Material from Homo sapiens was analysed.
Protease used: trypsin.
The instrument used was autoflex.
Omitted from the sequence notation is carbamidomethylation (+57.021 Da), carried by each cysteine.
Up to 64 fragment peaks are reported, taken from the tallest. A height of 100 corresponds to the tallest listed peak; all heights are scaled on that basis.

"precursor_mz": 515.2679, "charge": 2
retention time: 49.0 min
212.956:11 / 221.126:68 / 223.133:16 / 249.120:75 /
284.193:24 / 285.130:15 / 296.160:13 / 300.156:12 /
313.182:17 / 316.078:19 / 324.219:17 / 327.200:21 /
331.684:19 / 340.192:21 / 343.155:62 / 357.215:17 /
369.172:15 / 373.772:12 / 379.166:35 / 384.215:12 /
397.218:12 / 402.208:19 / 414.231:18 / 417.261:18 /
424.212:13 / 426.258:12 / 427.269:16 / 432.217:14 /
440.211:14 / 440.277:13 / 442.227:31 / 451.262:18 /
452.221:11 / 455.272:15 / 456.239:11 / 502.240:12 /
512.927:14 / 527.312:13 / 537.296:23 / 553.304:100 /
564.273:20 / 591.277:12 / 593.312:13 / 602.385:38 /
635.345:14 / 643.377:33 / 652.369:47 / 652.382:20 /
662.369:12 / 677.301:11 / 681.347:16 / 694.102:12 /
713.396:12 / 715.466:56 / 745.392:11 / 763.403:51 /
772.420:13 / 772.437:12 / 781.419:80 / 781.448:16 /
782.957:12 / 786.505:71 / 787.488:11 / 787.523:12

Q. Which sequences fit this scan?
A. TFEVNVLAH (high, 98%)

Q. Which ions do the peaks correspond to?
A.
a2: 221.126
b2: 249.120
internal-VLA: 284.193
internal-NVL: 327.200
y3: 340.192
internal-EVNV: 442.227
y8-NH3^2: 456.239
y5: 553.304
b5: 591.277
y6-NH3: 635.345
y6: 652.382
y7-H2O: 763.403
y7: 781.419

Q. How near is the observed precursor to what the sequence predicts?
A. A theoretical m/z of 515.2718 puts the error at -7.6 ppm.

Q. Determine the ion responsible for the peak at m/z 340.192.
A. m/z 340.192, ion y3, the last 3 residues (LAH), charge 1+.